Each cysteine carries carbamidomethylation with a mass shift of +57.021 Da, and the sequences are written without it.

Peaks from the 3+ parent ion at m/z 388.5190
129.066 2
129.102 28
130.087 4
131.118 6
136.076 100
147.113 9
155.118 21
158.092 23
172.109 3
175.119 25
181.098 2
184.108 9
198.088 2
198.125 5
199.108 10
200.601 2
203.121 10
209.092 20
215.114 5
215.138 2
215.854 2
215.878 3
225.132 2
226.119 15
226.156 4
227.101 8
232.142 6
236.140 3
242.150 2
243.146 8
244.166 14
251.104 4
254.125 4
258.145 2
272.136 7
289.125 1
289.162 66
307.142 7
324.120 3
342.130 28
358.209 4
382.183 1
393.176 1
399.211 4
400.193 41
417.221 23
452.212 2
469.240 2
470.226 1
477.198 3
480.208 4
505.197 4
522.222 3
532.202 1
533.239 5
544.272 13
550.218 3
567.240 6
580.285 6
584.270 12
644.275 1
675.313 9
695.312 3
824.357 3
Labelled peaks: 136.076 Imm-Y, 158.092 y1-17, 175.119 y1, 199.108 int(PE-28), 200.601 y4-17^2, 209.092 int(PE-18), 215.114 y2-17, 225.132 b2-18, 226.119 b2-17, 226.156 int(KP), 227.101 int(PE), 232.142 y2, 243.146 b2, 272.136 y3-17, 289.162 y3, 324.120 int(PED-18), 342.130 int(PED), 399.211 y4-18, 400.193 y4-17, 417.221 y4, 452.212 b4-17, 469.240 b4, 470.226 int(KPED), 505.197 int(PEDY), 567.240 b5-17, 580.285 y5, 584.270 b5, 695.312 y6, 824.357 y7
Proposed peptides:
- NKPEDYQGGR (98%)
PTMs: none
Elemental formula: C48H74N16O18
Bond coverage: 8 of 9
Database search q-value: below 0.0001
Neutral mass: 1162.535 Da

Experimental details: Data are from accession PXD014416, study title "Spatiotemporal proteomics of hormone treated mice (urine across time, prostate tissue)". The biological material was derived from Mus musculus. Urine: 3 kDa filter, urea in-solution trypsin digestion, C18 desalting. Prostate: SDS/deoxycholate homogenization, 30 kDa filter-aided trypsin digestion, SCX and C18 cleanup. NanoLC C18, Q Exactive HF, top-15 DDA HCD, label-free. Enzyme: trypsin. Dissociation method: HCD.